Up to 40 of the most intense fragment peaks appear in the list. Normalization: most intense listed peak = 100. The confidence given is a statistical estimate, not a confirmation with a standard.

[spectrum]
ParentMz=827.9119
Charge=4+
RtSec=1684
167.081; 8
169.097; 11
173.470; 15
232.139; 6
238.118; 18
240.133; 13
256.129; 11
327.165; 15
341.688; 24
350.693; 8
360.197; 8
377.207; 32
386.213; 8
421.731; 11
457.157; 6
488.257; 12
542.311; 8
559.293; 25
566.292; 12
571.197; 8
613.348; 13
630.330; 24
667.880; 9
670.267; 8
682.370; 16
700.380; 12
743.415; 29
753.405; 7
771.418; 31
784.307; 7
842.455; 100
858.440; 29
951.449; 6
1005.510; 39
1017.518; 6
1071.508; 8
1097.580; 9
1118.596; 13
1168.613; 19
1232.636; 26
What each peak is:
b(8): 842.455
y(9): 1005.510
b(7): 771.418
y(7): 743.415
y(8): 858.440
y(11): 1232.636
y(5): 559.293
y(6): 630.330
b(12): 1168.613
internal APS-H2O: 238.118
b(6)-H2O: 682.370
internal SAAP: 327.165
y(10): 1118.596
internal AAP: 240.133
b(5): 613.348
b(6): 700.380
y(4): 488.257
internal PA: 169.097
internal APS: 256.129
b(11): 1097.580
y(3): 360.197
internal PEDDN: 571.197
internal PEDDNV: 670.267
b(4): 542.311
b(7)-H2O: 753.405
internal PEDD: 457.157
y(17)(2+): 951.449
y(2): 232.139
Rank 1: (+229.16)-SPAGASAAPSAAPAAPEDDNVNLFDLAAQQGR (prob. 99%)
Mods: a TMT 6/10/11-plex tag on the N-terminus; Molecular formula: C138[13C]4H223N40[15N]O50; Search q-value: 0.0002; Protein match: UV excision repair protein RAD23 (CTHT_0025730, G0S673); Protein positions: 200-231; Order not fixed by the main ion series: S1-G4, P9-A11, P13-A15, P16-V21, G31-R32

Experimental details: The material is from Thermochaetoides thermophila. Sample conditions: strain: CGMCC 3.17990; material: mycelium; medium: CCM medium; time: 3 days growth; temperature: 30, 50 and 55 °C mixed in one TMT set; fraction: 10. The proteins were cleaved with trypsin. Recorded with HCD fragmentation (instrument: Q Exactive Plus).